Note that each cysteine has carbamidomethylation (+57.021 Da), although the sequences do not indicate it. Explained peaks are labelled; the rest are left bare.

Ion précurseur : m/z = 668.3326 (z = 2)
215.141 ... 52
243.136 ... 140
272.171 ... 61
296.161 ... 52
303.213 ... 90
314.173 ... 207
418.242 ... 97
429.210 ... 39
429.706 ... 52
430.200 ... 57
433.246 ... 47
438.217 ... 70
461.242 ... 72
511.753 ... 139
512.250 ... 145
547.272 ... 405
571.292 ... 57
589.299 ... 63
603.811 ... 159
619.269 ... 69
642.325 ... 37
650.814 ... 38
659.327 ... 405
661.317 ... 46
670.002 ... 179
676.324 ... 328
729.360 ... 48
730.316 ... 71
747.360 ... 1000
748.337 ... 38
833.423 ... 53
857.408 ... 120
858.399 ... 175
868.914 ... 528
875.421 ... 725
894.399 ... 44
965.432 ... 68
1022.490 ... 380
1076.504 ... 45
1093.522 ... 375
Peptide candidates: unidentified

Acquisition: Sample source (organism): Adineta vaga. Recorded for this sample: material: whole animal soluble protein extract. Proteolysis was carried out with trypsin. The instrument used was timsTOF Pro.